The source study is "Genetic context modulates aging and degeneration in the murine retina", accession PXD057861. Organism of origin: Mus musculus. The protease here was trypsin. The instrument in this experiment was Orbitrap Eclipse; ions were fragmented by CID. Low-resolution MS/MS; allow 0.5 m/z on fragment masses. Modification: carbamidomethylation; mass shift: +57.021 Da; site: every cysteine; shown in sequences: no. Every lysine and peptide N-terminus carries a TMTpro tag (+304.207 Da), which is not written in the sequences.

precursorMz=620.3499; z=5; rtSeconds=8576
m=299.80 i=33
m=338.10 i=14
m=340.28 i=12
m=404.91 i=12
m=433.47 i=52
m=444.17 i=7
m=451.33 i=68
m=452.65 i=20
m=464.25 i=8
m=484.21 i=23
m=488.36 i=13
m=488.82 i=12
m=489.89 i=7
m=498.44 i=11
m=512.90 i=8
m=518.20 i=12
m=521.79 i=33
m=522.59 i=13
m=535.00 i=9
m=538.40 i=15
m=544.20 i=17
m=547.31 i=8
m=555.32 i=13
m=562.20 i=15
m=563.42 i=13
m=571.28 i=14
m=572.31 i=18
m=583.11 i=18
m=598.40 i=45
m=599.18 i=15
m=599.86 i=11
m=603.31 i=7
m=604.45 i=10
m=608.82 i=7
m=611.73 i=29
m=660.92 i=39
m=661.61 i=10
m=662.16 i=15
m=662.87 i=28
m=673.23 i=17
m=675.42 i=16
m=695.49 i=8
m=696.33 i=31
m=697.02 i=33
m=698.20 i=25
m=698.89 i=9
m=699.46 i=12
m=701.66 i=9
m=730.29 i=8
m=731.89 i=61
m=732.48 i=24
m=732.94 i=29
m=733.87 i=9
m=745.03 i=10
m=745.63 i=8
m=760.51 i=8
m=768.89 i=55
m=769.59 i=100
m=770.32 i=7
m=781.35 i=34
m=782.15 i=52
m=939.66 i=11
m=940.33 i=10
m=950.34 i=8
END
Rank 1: QEIFQEQLAAVPEFQGLGPLFK
How sure: fairly confident
Formula: C133[13C]14H227N29[15N]4O39
Precursor error: -0.4 ppm
Explained intensity: 25%
Bonds covered: 6 of 21
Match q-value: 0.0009
Protein: Coatomer subunit gamma-1 (Copg1, Q9QZE5)
Location: 610-631
Taxon: Mus musculus
Precursor neutral mass: 3096.713 Da
Fragment matches:
299.80: y2 2+
404.91: y4 2+
433.47: b1 or y5 2+
451.33: y1
562.20: b2
598.40: y2
675.42: b3
768.89: y11 2+
781.35: b11 2+